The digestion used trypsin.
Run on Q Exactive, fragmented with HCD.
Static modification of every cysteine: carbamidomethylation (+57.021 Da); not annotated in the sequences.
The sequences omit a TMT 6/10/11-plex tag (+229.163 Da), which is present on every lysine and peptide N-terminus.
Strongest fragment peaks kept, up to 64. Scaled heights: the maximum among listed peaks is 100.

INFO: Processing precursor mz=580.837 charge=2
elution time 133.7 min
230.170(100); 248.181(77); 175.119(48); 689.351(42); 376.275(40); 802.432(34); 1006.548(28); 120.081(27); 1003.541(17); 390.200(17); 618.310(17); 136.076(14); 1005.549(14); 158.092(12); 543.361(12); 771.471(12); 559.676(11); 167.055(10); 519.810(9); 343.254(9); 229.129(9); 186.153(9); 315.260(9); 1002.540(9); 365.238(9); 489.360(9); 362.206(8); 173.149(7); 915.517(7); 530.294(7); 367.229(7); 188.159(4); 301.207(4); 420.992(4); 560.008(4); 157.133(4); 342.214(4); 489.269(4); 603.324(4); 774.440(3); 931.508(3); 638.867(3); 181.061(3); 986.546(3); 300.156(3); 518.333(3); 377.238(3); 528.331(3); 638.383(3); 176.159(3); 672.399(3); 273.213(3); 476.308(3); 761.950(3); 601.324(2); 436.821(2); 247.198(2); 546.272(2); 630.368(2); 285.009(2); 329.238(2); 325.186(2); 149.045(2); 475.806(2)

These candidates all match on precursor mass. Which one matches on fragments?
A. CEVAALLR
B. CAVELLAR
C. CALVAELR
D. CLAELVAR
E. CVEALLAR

E, namely CVEALLAR.

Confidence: 99%
Fragment matches:
230.170 → cleaved tag
175.119 → y1+
689.351 → b4+
802.432 → b5+
390.200 → b1+
618.310 → b3+
158.092 → y1-NH3+
543.361 → y5+
771.471 → y7+
229.129 → y2-NH3+
362.206 → a1+
915.517 → b6+
342.214 → y3-NH3+
489.269 → b2+
774.440 → a5+
986.546 → b7+
300.156 → internal VEA
377.238 → y7-H2O++
672.399 → y6+